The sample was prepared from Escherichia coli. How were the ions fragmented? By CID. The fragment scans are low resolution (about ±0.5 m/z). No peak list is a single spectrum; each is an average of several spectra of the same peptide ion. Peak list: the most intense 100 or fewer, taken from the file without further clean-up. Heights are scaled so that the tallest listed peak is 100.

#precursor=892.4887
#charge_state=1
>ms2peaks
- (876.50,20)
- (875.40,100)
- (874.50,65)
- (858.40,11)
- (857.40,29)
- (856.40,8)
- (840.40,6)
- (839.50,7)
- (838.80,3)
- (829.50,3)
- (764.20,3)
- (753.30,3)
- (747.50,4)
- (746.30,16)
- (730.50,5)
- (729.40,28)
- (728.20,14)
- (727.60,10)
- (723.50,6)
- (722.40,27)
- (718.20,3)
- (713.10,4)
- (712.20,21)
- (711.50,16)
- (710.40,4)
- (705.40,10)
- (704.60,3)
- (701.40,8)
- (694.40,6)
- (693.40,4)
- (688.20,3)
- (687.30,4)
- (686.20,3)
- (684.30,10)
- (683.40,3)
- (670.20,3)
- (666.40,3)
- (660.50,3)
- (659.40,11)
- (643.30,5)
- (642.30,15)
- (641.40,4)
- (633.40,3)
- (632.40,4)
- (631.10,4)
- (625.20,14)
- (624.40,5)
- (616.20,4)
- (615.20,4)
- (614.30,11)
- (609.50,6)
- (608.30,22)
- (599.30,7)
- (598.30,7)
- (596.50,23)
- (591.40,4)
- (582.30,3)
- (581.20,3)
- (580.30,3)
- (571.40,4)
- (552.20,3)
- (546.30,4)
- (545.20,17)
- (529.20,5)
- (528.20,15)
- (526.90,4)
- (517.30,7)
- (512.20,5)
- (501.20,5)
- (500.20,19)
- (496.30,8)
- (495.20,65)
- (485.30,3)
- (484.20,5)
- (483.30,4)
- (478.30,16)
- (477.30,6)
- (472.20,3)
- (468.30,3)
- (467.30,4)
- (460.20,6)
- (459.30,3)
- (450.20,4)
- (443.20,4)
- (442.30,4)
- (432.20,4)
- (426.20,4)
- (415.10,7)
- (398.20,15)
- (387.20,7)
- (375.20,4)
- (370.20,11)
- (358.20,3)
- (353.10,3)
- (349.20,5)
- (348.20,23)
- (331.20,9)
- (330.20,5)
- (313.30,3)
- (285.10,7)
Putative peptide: GLNIFNSK, 0.99
Molecular formula: C40H65N11O12; Intensity explained: 40%; Cleavages seen: 6 of 7; Protein: Aminopeptidase N (pepN, P04825); Species: Escherichia coli; Order not fixed by the main ion series: G1-L2
Annotated peaks: y3+ +NSK 348.20 | y4+ +F 495.20 | y5+ +I 608.30 | y6+ +N 722.40 | b4+ 398.20 | b5+ +F 545.20 | b6+ +N 659.40 | b7+ +S 746.30 | a4+ 370.20 | precursor-H2O+ 874.50 | precursor-NH3+ 875.40 | y4+ 13C 496.30 | b5+ 13C 546.30 | b6+ 13C 660.50 | y6+ 13C 723.50